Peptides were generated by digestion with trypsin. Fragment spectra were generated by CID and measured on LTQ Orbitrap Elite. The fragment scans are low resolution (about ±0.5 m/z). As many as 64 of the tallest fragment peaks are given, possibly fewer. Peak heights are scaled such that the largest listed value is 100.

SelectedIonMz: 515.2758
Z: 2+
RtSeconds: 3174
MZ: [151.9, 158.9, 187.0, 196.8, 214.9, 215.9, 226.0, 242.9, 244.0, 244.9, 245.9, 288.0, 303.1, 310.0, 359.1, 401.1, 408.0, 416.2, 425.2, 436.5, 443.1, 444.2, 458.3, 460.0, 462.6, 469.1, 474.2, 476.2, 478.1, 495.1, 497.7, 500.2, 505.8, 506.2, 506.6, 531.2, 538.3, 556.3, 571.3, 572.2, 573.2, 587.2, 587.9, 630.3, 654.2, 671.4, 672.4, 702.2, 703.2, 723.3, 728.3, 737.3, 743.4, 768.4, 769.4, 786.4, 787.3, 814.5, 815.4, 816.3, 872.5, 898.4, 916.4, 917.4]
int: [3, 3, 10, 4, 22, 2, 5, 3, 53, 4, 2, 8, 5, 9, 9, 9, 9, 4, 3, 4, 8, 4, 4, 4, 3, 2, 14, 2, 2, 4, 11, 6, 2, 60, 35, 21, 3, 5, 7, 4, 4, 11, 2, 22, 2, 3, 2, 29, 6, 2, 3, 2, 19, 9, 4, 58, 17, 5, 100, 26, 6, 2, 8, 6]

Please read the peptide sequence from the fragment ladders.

Precursor record: m/z 515.2758 | charge 2+ | neutral mass 1028.537 Da.

Here is the y series, read from the C-terminus and starting from water plus a proton (19.018):
y2 244.0: +225.0 = a gap, perhaps K/Q + P
y3 359.1: +115.1 = D
y4 474.2: +115.1 = D
y5 587.2: +113.0 = L/I
y6 702.2: +115.0 = D
y7 815.4: +113.2 = L/I
y8 916.4: +101.0 = T
End of the y ladder to MH+: 113.1 = L/I

The b-ion series, read from the N-terminus, with a start of 1.007 (one proton):
b2 214.9: +213.9 = a gap, perhaps D + V, or L/I + T
b4 443.1: +228.2 = a gap, perhaps D + L/I, or E + V, or M + P, or N + N
b5 556.3: +113.2 = L/I
b6 671.4: +115.1 = D
b7 786.4: +115.0 = D
MH+ - H2O - last b ion: 225.1 = a gap, perhaps K/Q + P

These singly charged ions give only part of the sequence: LTLDLDD<gap 225.0>. L is written for L/I.

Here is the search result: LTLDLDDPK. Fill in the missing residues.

Gap 225.0 -> PK (225.148)
The whole peptide comes to 1028.539 Da, against 1028.537 measured.

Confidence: 0.99
Identified fragments:
187.0 → a2
214.9 → b2
226.0 → y2-18
244.0 → y2
310.0 → b3-18
359.1 → y3
408.0 → y7^2
425.2 → b4-18
443.1 → b4
474.2 → y4
506.2 → precursor-18^2
538.3 → b5-18
556.3 → b5
587.2 → y5
671.4 → b6
702.2 → y6
703.2 → y6 iso1
768.4 → b7-18
769.4 → b7-18 iso1
786.4 → b7
787.3 → b7 iso1
815.4 → y7
816.3 → y7 iso1
898.4 → y8-18
916.4 → y8